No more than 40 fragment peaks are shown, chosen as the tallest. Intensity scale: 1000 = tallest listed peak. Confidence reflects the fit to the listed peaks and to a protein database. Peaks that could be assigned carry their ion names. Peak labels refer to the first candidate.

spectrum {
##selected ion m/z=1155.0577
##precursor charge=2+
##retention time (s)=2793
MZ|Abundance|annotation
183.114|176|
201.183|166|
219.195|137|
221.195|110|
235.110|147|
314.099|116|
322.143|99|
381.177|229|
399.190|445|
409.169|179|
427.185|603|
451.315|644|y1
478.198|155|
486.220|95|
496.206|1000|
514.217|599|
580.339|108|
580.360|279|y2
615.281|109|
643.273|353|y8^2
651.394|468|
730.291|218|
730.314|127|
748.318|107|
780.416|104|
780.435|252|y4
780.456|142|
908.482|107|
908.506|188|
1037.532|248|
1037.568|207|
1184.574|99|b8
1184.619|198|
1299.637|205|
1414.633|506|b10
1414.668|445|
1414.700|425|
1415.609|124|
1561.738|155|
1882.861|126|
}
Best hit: (itraq8)-VSADYSPC(cam)DDDAEEK(itraq8) [0.90]
Modifications: an iTRAQ 8-plex tag on the N-terminus, carbamidomethylation on C8 and an iTRAQ 8-plex tag on K15 | Monoisotopic mass: 2308.0626 Da | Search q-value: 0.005 | Protein match: Alpha-glucosidase (Ahy_B06g080374, A0A444YHR8) | Taxon: Arachis hypogaea

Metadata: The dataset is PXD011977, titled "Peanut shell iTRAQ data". This one is from Arachis hypogaea. Experimental condition: run type: fraction series; material: shell; extract: high-pH reversed-phase peptide fraction; itraq channels: mixed treatment conditions. The digestion used trypsin. The measurements were made on TripleTOF 5600.